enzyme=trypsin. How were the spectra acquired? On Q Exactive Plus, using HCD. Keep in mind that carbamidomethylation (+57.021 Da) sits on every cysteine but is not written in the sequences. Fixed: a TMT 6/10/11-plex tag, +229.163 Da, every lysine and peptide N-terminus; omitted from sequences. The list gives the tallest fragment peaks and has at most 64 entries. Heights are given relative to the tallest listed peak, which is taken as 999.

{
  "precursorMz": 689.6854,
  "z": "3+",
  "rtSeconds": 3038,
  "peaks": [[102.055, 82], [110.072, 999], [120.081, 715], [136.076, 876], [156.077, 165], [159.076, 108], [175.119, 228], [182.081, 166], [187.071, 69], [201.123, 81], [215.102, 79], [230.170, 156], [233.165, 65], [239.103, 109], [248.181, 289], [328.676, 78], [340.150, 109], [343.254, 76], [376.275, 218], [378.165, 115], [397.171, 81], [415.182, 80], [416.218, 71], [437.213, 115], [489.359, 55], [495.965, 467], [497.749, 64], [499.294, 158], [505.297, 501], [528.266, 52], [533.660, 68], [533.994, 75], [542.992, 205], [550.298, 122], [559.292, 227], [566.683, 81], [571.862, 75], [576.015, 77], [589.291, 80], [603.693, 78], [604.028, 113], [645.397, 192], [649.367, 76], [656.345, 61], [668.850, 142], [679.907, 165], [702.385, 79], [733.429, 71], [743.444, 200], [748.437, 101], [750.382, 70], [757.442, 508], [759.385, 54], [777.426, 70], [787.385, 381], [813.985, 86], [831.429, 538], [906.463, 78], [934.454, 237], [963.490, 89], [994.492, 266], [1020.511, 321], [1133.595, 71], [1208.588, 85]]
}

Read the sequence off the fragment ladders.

Precursor at m/z 689.6854 and 3+, hence neutral mass 2066.034 Da.

y series, C-terminal residue first, counted from water plus a proton (19.018):
y1 175.119: +156.101 = R
y3 437.213: +262.094 = a gap that fits D + F, or M + M (order open)
y4 550.298: +113.085 = L/I
y5 649.367: +99.069 = V
y6 777.426: +128.059 = Q
y7 906.463: +129.037 = E
y8 963.490: +57.027 = G
y9 1020.511: +57.021 = G
y10 1133.595: +113.084 = L/I
Interval from the last y ion to the full peptide (MH+): 933.45 = residues not identified by this step

Start at 1.007 (a proton) and follow the b series from the N-terminus:
b? 559.292: +558.285 = residues not identified by this step
b? 656.345: +97.053 = P
b? 787.385: +131.040 = M
b? 934.454: +147.069 = F

Together the steps give [558.285 Da]PMFLGGEQVL[262.094 Da]R, with each open stretch written as its mass. Any L could be I.

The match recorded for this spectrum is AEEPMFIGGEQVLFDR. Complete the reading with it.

(tmt)-AEE accounts for the 558.285 gap (calc. 558.285).
FD accounts for the 262.094 gap (calc. 262.095).
Peptide mass: 2066.035 Da (calculated).

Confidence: very high
Identified fragments: 102.055 [Imm-E]; 120.081 [Imm-F]; 175.119 [y1]; 230.170 [tag ion]; 437.213 [y3]; 550.298 [y4]; 559.292 [b3]; 649.367 [y5]; 656.345 [b4]; 759.385 [a5]; 777.426 [y6]; 787.385 [b5]; 906.463 [y7]; 934.454 [b6]; 963.490 [y8]; 1020.511 [y9]; 1133.595 [y10]